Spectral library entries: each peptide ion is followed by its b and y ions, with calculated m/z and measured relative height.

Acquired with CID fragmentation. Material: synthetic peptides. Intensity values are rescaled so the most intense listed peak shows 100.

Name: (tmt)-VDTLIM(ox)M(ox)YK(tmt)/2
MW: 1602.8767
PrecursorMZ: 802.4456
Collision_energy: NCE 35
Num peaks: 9
329.239 1 b1
376.276 2 y1
444.266 5 b2
539.339 1 y2
658.397 2 b4
771.481 100 b5
833.410 1 y4
1160.626 3 y7
1275.653 1 y8

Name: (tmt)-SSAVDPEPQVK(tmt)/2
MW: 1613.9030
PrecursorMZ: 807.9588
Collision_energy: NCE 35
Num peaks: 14
317.202 1 b1
376.276 7 y1
404.234 3 b2
475.344 11 y2
574.340 7 b4
689.367 100 b5
700.456 34 y4
915.462 13 b7
926.551 85 y6
1041.578 7 y7
1140.646 3 y8
1211.683 1 y9
1239.642 3 b10
1298.715 1 y10

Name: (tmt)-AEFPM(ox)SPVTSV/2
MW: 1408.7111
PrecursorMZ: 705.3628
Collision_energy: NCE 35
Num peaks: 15
205.118 2 y2
301.207 3 b1
306.166 28 y3
430.250 27 b2
502.287 37 y5
577.318 94 b3
589.319 41 y6
674.371 70 b4
821.406 27 b5
833.407 83 y8
908.439 69 b6
980.476 19 y9
1104.560 100 b8
1109.518 3 y10
1205.607 14 b9

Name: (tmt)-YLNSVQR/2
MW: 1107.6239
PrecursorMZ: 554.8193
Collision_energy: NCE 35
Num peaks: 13
175.119 30 y1
302.164 1 y5^2
303.178 7 y2
393.234 50 b1
402.246 6 y3
489.278 66 y4
506.318 40 b2
603.321 30 y5
620.361 41 b3
707.393 80 b4
716.405 71 y6
806.461 100 b5
934.520 88 b6

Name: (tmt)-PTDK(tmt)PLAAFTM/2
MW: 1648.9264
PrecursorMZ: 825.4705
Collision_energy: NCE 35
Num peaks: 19
428.271 4 b2
499.308 5 b5^2
540.249 1 y5
543.298 79 b3
555.850 27 b6^2
591.368 47 b7^2
611.839 2 y9^2
626.887 93 b8^2
700.421 100 b9^2
750.385 52 y7
900.555 12 b4
997.608 1 b5
1107.643 60 y8
1110.692 5 b6
1181.729 5 b7
1222.670 3 y9
1252.767 4 b8
1323.718 1 y10
1399.835 1 b9

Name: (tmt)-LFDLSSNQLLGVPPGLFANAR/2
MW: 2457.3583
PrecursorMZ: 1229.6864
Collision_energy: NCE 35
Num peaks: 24
490.323 2 b2
605.350 9 b3
691.389 1 y6
718.434 2 b4
748.410 2 y7
805.466 3 b5
845.463 3 y8
892.498 2 b6
942.516 100 y9
1006.541 3 b7
1041.584 2 y10
1098.605 13 y11
1134.599 7 b8
1211.690 13 y12
1247.683 10 b9
1324.774 3 y13
1360.767 15 b10
1417.789 15 b11
1452.832 1 y14
1516.857 52 b12
1566.875 1 y15
1740.939 2 y17
1854.023 3 y18
1969.050 1 y19

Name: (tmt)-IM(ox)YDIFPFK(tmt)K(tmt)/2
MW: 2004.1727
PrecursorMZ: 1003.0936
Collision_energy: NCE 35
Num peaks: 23
343.254 11 b1
376.276 9 y1
490.290 5 b2
619.407 30 y6^2
653.353 3 b3
676.921 3 y7^2
733.534 12 y2
758.452 4 y8^2
768.380 42 b4
815.459 9 b9^2
831.970 4 y9^2
880.602 7 y3
881.464 21 b5
977.655 100 y4
1028.532 26 b6
1124.723 53 y5
1125.585 22 b7
1237.807 76 y6
1272.654 3 b8
1352.834 15 y7
1515.898 11 y8
1629.911 5 b9
1662.933 6 y9

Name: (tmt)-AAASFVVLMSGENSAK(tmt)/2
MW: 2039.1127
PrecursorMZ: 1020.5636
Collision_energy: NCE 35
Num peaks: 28
301.207 1 b1
372.244 2 b2
376.276 5 y1
443.282 3 b3
447.313 2 y2
530.314 5 b4
534.345 2 y3
648.388 4 y4
677.382 9 b5
776.450 15 b6
777.430 6 y5
834.452 8 y6
875.519 17 b7
921.484 14 y7
988.603 100 b8
1052.524 12 y8
1119.643 5 b9
1165.608 13 y9
1206.675 4 b10
1264.677 11 y10
1363.745 5 y11
1392.740 2 b12
1506.782 1 b13
1510.814 2 y12
1597.846 3 y13
1664.852 2 b15
1668.883 2 y14
1739.920 2 y15

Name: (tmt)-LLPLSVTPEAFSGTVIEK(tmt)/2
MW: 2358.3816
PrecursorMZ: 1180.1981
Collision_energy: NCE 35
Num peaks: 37
343.254 16 b1
376.276 15 y1
456.338 54 b2
505.318 13 y2
553.391 3 b3
618.402 22 y3
666.475 20 b4
703.890 4 y11^2
717.471 6 y4
753.507 24 b5
754.414 7 y12^2
803.948 1 y13^2
818.518 4 y5
847.464 1 y14^2
852.576 34 b6
875.540 12 y6
952.533 17 y16^2
953.623 74 b7
962.572 23 y7
1009.075 8 y17^2
1050.676 3 b8
1109.640 22 y8
1250.756 8 b10
1309.720 5 y10
1397.824 10 b11
1406.773 100 y11
1484.856 6 b12
1507.821 65 y12
1541.878 4 b13
1606.889 19 y13
1642.925 5 b14
1693.921 19 y14
1741.994 8 b15
1807.005 3 y15
1855.078 9 b16
1904.058 80 y16
1984.120 13 b17

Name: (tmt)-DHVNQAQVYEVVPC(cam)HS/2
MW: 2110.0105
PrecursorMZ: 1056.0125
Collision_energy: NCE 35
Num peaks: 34
345.197 6 b1
403.139 2 y3
482.256 14 b2
500.192 45 y4
545.255 2 y9^2
561.299 9 b8^2
581.324 7 b3
599.261 9 y5
642.830 5 b9^2
644.803 3 y11^2
695.367 4 b4
698.329 5 y6
707.352 19 b10^2
708.832 1 y12^2
756.886 11 b11^2
806.420 3 b12^2
823.426 6 b5
827.372 3 y7
883.918 2 y15^2
894.463 8 b6
990.435 9 y8
1003.491 18 b15^2
1022.522 11 b7
1089.503 4 y9
1121.590 19 b8
1217.562 1 y10
1284.653 10 b9
1288.599 3 y11
1413.696 15 b10
1512.764 29 b11
1530.701 3 y13
1611.833 100 b12
1766.828 5 y15
1868.916 1 b14

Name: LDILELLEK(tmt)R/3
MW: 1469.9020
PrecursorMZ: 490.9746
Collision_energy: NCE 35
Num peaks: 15
229.118 18 b2
266.692 5 y2^2
331.213 19 y3^2
342.202 12 b3
387.755 11 y4^2
444.297 18 y5^2
455.286 6 b4
508.819 68 y6^2
565.361 95 y7^2
584.329 3 b5
621.903 100 y8^2
648.902 2 b9^2
679.416 32 y9^2
697.413 3 b6
810.497 4 b7